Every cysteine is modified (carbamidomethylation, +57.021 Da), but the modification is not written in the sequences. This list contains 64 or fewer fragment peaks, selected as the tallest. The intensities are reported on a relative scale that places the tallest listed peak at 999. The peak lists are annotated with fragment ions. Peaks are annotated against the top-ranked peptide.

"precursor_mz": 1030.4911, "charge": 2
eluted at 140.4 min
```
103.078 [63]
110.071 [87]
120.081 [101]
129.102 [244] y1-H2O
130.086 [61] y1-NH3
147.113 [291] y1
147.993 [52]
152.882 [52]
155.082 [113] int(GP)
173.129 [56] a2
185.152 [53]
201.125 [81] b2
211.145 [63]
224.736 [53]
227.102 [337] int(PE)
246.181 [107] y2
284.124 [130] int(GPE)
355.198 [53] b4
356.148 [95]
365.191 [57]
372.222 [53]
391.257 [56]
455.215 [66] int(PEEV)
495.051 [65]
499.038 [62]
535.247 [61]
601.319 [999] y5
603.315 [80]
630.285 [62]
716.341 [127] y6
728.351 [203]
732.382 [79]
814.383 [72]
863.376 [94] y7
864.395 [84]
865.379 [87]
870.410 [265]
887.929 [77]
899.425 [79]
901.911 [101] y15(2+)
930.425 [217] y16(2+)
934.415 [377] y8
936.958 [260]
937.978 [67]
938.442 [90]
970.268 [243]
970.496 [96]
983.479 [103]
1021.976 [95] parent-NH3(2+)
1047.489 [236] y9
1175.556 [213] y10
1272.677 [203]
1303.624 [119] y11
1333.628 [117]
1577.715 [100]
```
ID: SLGPESWQQIAM(ox)DPEEVK (confidence 99%)
Elemental formula: C89H138N22O32S
Matched intensity: 55%
Backbone bonds with an ion: 12 of 17
Protein: Bcl-2-like protein 13 (BCL2L13, Q9BXK5)
Protein positions: 270-287
Species: Homo sapiens
Neutral mass: 2058.968 Da
Stretches of unproven order: S1-L2, E5-W7, P14-E16

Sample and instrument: This one is from Homo sapiens. Sample details: method: Q Exactive, LC-MS/MS. The peptide ions were fragmented by HCD.